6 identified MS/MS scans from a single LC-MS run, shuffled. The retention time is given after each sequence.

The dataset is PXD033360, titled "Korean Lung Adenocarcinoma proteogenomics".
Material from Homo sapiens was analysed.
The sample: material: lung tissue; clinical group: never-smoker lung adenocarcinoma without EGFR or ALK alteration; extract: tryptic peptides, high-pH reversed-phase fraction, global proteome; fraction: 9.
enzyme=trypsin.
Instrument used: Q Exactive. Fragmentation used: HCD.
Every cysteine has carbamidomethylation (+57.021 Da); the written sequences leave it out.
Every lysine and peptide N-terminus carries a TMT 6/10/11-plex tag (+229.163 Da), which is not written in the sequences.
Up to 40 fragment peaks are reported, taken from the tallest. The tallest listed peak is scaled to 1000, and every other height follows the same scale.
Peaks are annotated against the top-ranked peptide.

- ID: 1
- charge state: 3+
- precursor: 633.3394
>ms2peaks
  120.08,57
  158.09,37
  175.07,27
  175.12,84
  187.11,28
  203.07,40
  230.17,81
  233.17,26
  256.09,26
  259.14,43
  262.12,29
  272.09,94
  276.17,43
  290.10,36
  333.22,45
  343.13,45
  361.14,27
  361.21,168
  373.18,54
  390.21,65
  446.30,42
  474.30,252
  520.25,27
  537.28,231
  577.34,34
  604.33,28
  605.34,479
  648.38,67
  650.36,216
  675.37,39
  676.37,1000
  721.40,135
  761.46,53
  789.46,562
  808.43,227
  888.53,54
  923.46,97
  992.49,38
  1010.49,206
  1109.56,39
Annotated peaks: 120.08 -> imm. F; 158.09 -> y1-NH3; 175.07 -> int(SD-CO); 175.12 -> y1; 187.11 -> int(VS); 203.07 -> int(SD); 230.17 -> whole tag; 259.14 -> y2-NH3; 262.12 -> int(FN); 272.09 -> int(SDS-H2O); 276.17 -> y2; 290.10 -> int(SDS); 333.22 -> a1; 361.14 -> int(SDSA); 361.21 -> b1; 373.18 -> y3-NH3; 390.21 -> y3; 446.30 -> a2; 474.30 -> b2; 520.25 -> y4-NH3; 537.28 -> y4; 577.34 -> a3; 605.34 -> b3; 648.38 -> a4; 650.36 -> y5; 676.37 -> b4; 721.40 -> y6; 761.46 -> a5; 789.46 -> b5; 808.43 -> y7; 888.53 -> b6; 923.46 -> y8; 992.49 -> y9-H2O; 1010.49 -> y9; 1109.56 -> y10
Ranking:
#1 MIMALVSDSALFNTR, very strong
Recorded at 178.4 min

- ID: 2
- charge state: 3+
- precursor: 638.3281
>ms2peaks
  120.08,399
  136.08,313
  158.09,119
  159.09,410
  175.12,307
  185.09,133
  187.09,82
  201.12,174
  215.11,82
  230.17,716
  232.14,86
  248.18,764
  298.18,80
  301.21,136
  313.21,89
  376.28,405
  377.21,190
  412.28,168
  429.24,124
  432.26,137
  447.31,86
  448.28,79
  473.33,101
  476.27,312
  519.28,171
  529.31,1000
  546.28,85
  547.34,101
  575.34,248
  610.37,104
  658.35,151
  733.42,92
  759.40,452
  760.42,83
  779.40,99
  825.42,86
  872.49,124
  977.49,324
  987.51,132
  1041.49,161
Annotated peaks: 136.08 -> imm. Y; 158.09 -> y1-NH3; 159.09 -> imm. W; 175.12 -> y1; 185.09 -> int(PS); 201.12 -> int(SI); 215.11 -> y2-NH3; 230.17 -> whole tag; 232.14 -> y2; 298.18 -> int(PSI); 377.21 -> b1; 412.28 -> b2-CH4SO; 432.26 -> y4; 448.28 -> a2; 476.27 -> b2; 529.31 -> y5; 575.34 -> b3-CH4SO; 658.35 -> y6; 759.40 -> y7; 825.42 -> b4; 872.49 -> y8; 977.49 -> b6-CH4SO; 987.51 -> y9; 1041.49 -> b6
Ranking:
#1 M[Oxidation]VYWTDITEPSIGR, very strong
Recorded at 159.5 min

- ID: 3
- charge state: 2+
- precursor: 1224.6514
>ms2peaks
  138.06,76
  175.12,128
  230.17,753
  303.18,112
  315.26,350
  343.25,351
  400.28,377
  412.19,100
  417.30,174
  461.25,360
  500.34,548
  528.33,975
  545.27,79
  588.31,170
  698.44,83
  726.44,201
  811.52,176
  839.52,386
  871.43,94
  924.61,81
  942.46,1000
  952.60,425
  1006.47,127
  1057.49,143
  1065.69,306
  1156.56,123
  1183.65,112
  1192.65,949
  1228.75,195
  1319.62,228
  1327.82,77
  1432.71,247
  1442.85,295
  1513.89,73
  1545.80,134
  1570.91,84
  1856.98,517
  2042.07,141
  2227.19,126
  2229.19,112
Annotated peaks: 175.12 -> y1; 230.17 -> whole tag; 303.18 -> y2; 315.26 -> a1; 343.25 -> b1; 400.28 -> b2; 500.34 -> a3; 528.33 -> b3; 588.31 -> y5-CH4SO; 698.44 -> a5; 726.44 -> b5; 811.52 -> a6; 839.52 -> b6; 871.43 -> y8-CH4SO; 924.61 -> a7; 942.46 -> y9-CH4SO; 952.60 -> b7; 1006.47 -> y9; 1057.49 -> y10-CH4SO; 1065.69 -> b8; 1156.56 -> y11-CH4SO; 1192.65 -> precursor-CH4SO++; 1228.75 -> b9; 1319.62 -> y12-CH4SO; 1327.82 -> b10; 1432.71 -> y13-CH4SO; 1442.85 -> b11; 1513.89 -> b12; 1545.80 -> y14-CH4SO; 1570.91 -> b13; 1856.98 -> y17-CH4SO
Ranking:
#1 IGQPTLLLYVDAGPETM[Oxidation]TQR, very strong
Recorded at 167.7 min

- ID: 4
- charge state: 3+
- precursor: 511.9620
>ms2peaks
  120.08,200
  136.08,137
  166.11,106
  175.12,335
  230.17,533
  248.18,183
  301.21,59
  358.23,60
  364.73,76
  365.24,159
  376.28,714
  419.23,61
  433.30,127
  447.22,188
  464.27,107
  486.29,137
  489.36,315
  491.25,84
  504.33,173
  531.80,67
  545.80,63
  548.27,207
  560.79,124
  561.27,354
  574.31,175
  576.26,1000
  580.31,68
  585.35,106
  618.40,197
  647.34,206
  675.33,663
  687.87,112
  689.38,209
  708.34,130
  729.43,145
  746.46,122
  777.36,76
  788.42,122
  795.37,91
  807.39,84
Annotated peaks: 230.17 -> whole tag; 364.73 -> y4-H2O++; 376.28 -> y1; 419.23 -> a2; 447.22 -> b2; 489.36 -> y2; 548.27 -> a3; 576.26 -> b3; 618.40 -> y3; 647.34 -> a4; 675.33 -> b4; 729.43 -> y4-NH3; 746.46 -> y4; 788.42 -> b5
Ranking:
#1 GCEVIQEIK, very strong
Recorded at 134.7 min

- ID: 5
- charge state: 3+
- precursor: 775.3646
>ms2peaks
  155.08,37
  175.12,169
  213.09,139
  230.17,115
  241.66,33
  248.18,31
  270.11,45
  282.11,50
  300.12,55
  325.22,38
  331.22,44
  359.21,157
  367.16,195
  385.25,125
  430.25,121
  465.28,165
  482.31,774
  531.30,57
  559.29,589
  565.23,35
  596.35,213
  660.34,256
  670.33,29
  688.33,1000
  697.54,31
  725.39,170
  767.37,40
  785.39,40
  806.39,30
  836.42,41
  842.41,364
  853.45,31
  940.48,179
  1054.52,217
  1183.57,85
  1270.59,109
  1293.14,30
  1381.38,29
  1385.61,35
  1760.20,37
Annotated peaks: 155.08 -> int(PG); 175.12 -> y1; 213.09 -> int(PD); 230.17 -> whole tag; 241.66 -> y4++; 270.11 -> int(GPD); 282.11 -> int(PDS-H2O); 300.12 -> int(PDS); 331.22 -> a1; 359.21 -> b1; 367.16 -> int(PGPD); 385.25 -> y3; 430.25 -> b2; 465.28 -> y4-NH3; 482.31 -> y4; 531.30 -> a3; 559.29 -> b3; 596.35 -> y5; 660.34 -> a4; 670.33 -> b4-H2O; 688.33 -> b4; 725.39 -> y6; 767.37 -> b5-H2O; 785.39 -> b5; 836.42 -> y7-NH3; 842.41 -> b6; 853.45 -> y7; 940.48 -> y8; 1054.52 -> y9; 1183.57 -> y10
Ranking:
#1 EAEEPGPDSENSQENPPLR, very strong
Recorded at 105.2 min

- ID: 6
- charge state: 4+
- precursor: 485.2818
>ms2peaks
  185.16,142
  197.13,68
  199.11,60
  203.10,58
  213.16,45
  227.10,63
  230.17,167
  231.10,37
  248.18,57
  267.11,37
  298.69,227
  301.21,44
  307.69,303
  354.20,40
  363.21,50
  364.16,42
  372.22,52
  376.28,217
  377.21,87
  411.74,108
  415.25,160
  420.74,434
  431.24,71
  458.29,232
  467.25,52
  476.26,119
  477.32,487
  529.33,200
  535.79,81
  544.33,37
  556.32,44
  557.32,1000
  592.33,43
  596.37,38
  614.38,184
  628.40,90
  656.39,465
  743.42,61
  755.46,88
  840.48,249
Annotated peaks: 185.16 -> int(VI-CO); 199.11 -> int(EP-CO); 203.10 -> int(TE-CO); 213.16 -> int(VI); 227.10 -> int(EP); 230.17 -> whole tag; 231.10 -> int(TE); 267.11 -> int(EH); 298.69 -> y3-H2O++; 301.21 -> b1; 307.69 -> y3++; 363.21 -> y4-H2O++; 364.16 -> int(PEH); 372.22 -> y4++; 376.28 -> y1; 411.74 -> y5-H2O++; 415.25 -> b3; 420.74 -> y5++; 476.26 -> y6-H2O++; 477.32 -> y2; 529.33 -> a5; 535.79 -> y7++; 557.32 -> b5; 592.33 -> y8++; 596.37 -> y3-H2O; 614.38 -> y3; 628.40 -> a6; 656.39 -> b6; 743.42 -> y4; 755.46 -> b7; 840.48 -> y5
Ranking:
#1 AGGAAVVITEPEHTK, very strong
Recorded at 112.1 min